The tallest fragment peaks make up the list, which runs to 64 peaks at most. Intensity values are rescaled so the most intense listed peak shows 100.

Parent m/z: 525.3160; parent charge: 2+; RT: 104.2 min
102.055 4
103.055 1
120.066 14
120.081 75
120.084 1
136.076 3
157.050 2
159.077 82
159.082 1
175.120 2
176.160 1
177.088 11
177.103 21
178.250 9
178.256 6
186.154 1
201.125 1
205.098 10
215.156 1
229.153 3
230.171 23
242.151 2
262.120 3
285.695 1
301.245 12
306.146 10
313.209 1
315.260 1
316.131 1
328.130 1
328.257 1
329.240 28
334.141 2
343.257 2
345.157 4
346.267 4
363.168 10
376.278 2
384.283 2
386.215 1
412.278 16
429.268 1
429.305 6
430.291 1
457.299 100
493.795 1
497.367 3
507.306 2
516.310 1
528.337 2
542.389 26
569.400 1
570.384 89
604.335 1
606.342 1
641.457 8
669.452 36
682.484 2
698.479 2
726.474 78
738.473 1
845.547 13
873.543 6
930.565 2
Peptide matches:
* [TMT6plex]-VQLVGFGT, probability 0.99
Elemental formula: C46[13C]4H81N10[15N]O13; Monoisotopic mass: 1048.6120 Da; Cleavages seen: 7 of 7; Source protein: Histone family protein DNA-binding protein (Dhaf_0135, B8FZC1); Residues: 42-49; Protein's organism: Desulfitobacterium hafniense; Measured neutral mass: 1048.617 Da; Peptide ends: one end was not made by the enzyme; Residues the ladder does not order: none
Ion assignments: y1-18 at 102.055; y1 at 120.066; imm. F at 120.081; y2-18 at 159.077; y2 at 177.088; internal-GF-28 at 177.103; internal-GF at 205.098; tag ion at 230.171; internal-QL at 242.151; internal-GFG at 262.120; a1 at 301.245; y3-18 at 306.146; b1 at 329.240; y4-18 at 363.168; a2 at 429.305; b2 at 457.299; p-18^2 at 516.310; a3 at 542.389; b3 at 570.384; a4 at 641.457; b4 at 669.452; a5 at 698.479; b5 at 726.474; a6 at 845.547; b6 at 873.543; b7 at 930.565

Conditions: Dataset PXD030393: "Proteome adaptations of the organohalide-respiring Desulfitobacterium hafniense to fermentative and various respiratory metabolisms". The sample was obtained from Desulfitobacterium hafniense DCB-2. Conditions of this sample: strain: DCB-2; material: cells; extract: OFF-Gel peptide fraction; fraction: 06. The protease here was trypsin. The measurements used Orbitrap Fusion Lumos as the mass spectrometer and HCD for fragmentation.